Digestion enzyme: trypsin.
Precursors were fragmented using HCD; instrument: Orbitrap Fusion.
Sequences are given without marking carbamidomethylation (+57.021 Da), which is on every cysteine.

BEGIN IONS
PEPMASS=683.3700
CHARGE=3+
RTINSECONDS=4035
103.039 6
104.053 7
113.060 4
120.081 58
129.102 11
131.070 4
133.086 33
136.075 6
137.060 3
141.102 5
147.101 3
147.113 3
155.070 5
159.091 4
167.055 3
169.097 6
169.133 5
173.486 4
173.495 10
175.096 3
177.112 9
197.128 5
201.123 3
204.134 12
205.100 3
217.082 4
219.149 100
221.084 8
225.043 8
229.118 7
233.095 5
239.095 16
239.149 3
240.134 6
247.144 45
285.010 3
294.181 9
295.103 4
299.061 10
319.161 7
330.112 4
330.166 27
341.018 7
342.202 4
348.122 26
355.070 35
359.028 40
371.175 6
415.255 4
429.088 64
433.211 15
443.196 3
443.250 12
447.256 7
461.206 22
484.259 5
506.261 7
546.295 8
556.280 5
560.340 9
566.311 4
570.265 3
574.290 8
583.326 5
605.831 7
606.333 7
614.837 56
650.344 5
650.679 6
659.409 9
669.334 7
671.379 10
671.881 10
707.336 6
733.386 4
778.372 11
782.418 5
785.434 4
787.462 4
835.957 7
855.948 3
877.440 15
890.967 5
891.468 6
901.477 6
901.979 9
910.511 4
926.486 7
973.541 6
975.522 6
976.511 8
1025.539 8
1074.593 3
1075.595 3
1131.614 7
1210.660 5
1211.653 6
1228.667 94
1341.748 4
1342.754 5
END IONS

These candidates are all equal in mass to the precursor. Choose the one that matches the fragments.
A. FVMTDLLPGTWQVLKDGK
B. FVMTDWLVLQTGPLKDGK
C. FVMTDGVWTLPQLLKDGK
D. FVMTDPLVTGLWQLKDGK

A, namely FVMTDLLPGTWQVLKDGK.

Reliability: 0.99
Peak labels: 104.053: immonium M | 120.081: immonium F | 129.102: y1-H2O | 147.113: y1 | 159.091: immonium W | 201.123: DL-CO internal | 204.134: y2 | 205.100: MT-CO internal | 217.082: TD internal | 219.149: a2 | 229.118: DL internal | 233.095: MT internal | 247.144: b2 | 319.161: y3 | 330.112: MTD-H2O internal | 330.166: TDL internal | 342.202: DLL internal | 348.122: MTD internal | 443.250: TDLL internal | 447.256: y4 | 461.206: MTDL internal | 560.340: y5 | 566.311: y10++ | 570.265: PGTWQ internal | 605.831: y11-H2O++ | 606.333: y11-H2O++ 13C | 614.837: y11++ | 659.409: y6 | 669.334: PGTWQV internal | 671.379: y12++ | 671.881: y12++ 13C | 707.336: b6 | 785.434: y14++ | 787.462: y7 | 835.957: y15++ | 901.477: y16++ | 901.979: y16++ 13C | 973.541: y8 | 1074.593: y9 | 1075.595: y9 13C | 1131.614: y10 | 1210.660: y11-H2O | 1211.653: y11-H2O 13C | 1228.667: y11 | 1341.748: y12 | 1342.754: y12 13C